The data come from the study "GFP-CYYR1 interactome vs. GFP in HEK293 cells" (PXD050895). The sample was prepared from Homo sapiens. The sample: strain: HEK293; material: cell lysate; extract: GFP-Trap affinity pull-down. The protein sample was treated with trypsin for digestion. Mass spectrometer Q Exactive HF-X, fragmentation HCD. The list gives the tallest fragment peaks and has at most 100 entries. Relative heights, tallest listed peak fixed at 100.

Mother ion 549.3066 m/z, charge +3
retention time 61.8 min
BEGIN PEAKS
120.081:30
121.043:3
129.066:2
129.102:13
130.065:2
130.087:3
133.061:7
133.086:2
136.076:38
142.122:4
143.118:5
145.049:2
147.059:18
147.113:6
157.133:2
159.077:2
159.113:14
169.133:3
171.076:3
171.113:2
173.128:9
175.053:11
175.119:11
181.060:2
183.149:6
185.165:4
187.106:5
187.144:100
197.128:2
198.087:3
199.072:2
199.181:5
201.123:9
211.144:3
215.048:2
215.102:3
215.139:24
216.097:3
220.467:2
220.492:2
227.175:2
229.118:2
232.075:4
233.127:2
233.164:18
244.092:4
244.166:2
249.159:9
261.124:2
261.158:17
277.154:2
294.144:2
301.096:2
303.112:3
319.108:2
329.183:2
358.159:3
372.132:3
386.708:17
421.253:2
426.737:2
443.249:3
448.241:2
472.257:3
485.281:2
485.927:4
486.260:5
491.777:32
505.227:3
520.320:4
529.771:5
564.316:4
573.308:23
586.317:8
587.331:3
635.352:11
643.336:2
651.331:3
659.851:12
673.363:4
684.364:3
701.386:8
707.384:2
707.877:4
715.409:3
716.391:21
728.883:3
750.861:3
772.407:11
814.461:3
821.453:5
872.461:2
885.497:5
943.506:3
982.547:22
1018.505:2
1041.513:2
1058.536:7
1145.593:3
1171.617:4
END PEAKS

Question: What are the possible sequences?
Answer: TILFIDEIHRFNK
Chance of being right: 99%
Close rivals: -

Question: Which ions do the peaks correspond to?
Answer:
imm. F: 120.081
y1-H2O: 129.102
y1-NH3: 130.087
y1: 147.113
a2: 187.144
b2-H2O: 197.128
b2: 215.139
y2: 261.158
int IDE: 358.159
y7^2+: 472.257
int FIDE: 505.227
y8^2+: 529.771
y4: 564.316
y9^2+: 586.317
y10-NH3^2+: 651.331
y10^2+: 659.851
y5-NH3: 684.364
y5: 701.386
y11-H2O^2+: 707.384
y11-NH3^2+: 707.877
y11^2+: 716.391
y6: 814.461
y7: 943.506
y8-NH3: 1041.513
y8: 1058.536
y9: 1171.617

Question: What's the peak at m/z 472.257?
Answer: Peak m/z 472.257 -> y7^2+: the last 7 residues (EIHRFNK), charge 2+.

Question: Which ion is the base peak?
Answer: m/z 187.144 is labelled a2, which refers to the first 2 residues (TI), charge 1+, minus CO.

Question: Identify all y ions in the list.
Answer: y1, y2, y4, y5, y6, y7, y8, y9, y10 and y11.